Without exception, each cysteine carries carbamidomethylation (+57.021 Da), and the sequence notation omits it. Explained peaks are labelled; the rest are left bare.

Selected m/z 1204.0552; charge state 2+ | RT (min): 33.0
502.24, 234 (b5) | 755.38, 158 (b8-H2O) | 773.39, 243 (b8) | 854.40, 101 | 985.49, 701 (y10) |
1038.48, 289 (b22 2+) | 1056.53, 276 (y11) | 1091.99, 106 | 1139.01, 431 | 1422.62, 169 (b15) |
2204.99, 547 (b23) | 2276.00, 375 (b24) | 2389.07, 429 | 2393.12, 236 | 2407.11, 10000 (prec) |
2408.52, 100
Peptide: AKGMNTAVGDEGGYAPNLGSNAEAL, probability 90%
Modified residues: none
Formula: C100H159N29O38S
Calculated monoisotopic mass: 2406.1122 Da
Share of listed intensity explained: 90%
Cleavages seen: 7 of 24
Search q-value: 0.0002
Taxon: Escherichia coli
Order taken from the database: A1-N5, T6-V8, G9-Y14, P16-A22

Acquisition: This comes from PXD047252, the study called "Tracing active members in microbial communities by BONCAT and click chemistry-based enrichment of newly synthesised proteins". Organisms in this study: Saccharomyces cerevisiae and Escherichia coli str. K-12 substr. W3110. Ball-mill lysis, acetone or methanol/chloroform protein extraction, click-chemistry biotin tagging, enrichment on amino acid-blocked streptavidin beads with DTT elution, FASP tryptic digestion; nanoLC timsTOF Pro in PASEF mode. Conditions of this sample: extract: newly synthesised protein eluate (amino acid-blocked streptavidin beads). Cleavage enzyme: trypsin. MS used: Bruker Daltonics timsTOF series.